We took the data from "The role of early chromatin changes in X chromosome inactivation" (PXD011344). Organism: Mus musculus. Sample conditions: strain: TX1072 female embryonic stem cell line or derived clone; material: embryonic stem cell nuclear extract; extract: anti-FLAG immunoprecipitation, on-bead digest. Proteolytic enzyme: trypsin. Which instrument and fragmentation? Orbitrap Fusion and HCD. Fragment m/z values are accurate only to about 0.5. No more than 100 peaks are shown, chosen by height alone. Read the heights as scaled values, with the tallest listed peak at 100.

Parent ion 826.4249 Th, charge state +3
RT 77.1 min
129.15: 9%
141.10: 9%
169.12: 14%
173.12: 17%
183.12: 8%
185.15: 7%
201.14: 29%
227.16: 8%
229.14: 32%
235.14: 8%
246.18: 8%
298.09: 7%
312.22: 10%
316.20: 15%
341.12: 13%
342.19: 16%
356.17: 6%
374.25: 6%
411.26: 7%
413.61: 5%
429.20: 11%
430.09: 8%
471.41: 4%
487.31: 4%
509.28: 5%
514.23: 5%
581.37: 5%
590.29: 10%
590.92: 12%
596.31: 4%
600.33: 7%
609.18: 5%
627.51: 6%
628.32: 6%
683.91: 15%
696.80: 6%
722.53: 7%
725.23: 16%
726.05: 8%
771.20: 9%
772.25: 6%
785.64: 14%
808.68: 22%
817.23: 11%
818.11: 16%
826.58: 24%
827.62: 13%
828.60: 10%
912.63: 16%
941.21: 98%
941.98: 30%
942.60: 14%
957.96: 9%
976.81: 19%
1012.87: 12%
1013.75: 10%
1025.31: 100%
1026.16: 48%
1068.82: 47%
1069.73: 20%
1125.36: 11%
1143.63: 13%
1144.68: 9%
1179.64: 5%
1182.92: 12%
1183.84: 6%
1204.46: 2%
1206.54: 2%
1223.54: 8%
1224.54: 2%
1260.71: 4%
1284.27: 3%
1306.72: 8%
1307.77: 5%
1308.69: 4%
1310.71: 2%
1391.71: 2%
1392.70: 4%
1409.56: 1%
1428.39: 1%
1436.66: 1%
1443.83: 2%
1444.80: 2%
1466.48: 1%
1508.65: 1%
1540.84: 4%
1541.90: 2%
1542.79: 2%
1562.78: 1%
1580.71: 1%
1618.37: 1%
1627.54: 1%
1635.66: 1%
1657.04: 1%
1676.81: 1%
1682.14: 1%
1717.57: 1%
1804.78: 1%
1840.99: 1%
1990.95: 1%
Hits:
- IDISPAPENPHYCLTPELLQVK: 0.90
Mods: none
Chemical formula: C112H177N27O34S
Share of listed intensity explained: 47%
Bonds covered: 14 of 21
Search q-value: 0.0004
Protein's organism: Mus musculus
Explained peaks: 129.15: y1-H2O, 201.14: a2, 229.14: b2, 246.18: y2, 342.19: b3, 374.25: y3, 411.26: b4-H2O, 429.20: b4, 487.31: y4, 600.33: y5, 683.91: y18 3+, 722.53: y12 2+, 771.20: y13 2+, 941.21: y16 2+, 976.81: y17 2+, 1025.31: y18 2+, 1068.82: y19 2+, 1125.36: y20 2+, 1143.63: y10, 1144.68: y10 13C, 1182.92: y21 2+, 1306.72: y11, 1307.77: y11 13C, 1443.83: y12, 1540.84: y13, 1541.90: y13 13C, 1990.95: b18